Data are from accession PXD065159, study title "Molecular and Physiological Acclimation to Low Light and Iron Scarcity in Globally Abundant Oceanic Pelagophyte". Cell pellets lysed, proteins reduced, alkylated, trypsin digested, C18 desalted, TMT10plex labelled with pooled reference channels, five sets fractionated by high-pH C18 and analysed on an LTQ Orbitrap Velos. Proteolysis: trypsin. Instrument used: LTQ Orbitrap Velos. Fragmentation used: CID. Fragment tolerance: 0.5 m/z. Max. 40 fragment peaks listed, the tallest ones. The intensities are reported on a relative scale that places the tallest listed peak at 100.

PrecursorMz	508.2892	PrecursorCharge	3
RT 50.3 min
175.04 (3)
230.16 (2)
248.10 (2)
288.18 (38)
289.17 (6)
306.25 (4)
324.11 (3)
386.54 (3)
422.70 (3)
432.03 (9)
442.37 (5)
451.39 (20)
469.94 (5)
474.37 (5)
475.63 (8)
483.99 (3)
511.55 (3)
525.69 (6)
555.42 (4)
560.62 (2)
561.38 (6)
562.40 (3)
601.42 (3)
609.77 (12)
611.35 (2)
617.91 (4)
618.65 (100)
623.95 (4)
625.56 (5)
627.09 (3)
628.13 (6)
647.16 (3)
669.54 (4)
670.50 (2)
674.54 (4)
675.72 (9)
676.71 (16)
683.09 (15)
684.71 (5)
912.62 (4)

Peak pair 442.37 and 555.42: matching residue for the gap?
The peaks are 113.05 apart, matching leucine or isoleucine (L/I) with residue mass 113.08.

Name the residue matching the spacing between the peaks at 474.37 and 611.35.
Here the gap is 136.98, a match for histidine (H) with its residue mass of 137.06.

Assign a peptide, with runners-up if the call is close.
[TMT6plex]-LVLNAGDHADLR (0.99)

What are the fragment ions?
y2 288.18
y4 474.37
y5 611.35
y5++ 306.25
b2 442.37
b3 555.42
b4 669.54
b7 912.62
b10++ 618.65
b10-H2O++ or b10-NH3++ 609.77
b4 isotope 670.50

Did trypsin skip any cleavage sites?
No, none.